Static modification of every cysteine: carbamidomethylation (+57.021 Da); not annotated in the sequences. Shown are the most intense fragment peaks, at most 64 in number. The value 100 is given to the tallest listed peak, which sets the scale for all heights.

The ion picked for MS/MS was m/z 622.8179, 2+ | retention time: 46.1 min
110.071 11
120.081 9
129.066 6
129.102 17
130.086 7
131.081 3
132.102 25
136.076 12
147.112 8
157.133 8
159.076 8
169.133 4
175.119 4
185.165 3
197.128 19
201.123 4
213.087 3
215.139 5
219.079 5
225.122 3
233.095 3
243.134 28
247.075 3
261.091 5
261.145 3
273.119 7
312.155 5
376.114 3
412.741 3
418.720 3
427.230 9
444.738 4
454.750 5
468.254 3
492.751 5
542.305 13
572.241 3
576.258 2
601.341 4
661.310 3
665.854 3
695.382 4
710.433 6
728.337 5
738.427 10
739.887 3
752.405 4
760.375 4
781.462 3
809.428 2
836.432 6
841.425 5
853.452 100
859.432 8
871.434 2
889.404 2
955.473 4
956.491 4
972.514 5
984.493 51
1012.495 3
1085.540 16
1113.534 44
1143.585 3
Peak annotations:
132.102 → y1 +I
261.145 → y2 +E
859.432 → y7
972.514 → y8 +I
1143.585 → y10 +GN
159.076 → b2 +TG
273.119 → b3 +N
542.305 → b5 +IR
738.427 → b7 +PV
853.452 → b8 +D
427.230 → b8++
984.493 → b9 +M
492.751 → b9++
1113.534 → b10 +E
243.134 → y2-H2O
841.425 → y7-H2O
836.432 → b8-NH3
418.720 → b8-NH3++
131.081 → a2
710.433 → a7
956.491 → a9
1085.540 → a10
169.133 → int. PV-CO
197.128 → int. PV
219.079 → int. DM-CO
233.095 → int. ME-CO
247.075 → int. DM
261.091 → int. ME
312.155 → int. PVD
376.114 → int. DME
468.254 → int. RPVD
572.241 → int. PVDME
Peptide: TGNIRPVDMEI
Conf.: 0.99
Modifications: none | Chemical formula: C52H89N15O18S | Error: -1.5 ppm | Backbone bonds with an ion: 9 of 10 | Measured neutral mass: 1243.621 Da | Stretches of unproven order: P6-V7

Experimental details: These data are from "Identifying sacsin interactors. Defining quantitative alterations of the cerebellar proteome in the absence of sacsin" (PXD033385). The study's record names Homo sapiens and Mus musculus. Experimental condition: strain: C57BL/6; material: cerebellum; genotype: Sacs knockout; extract: whole tissue lysate (8 M urea); method: Orbitrap Exploris 480. Digested with trypsin. Fragmentation: HCD.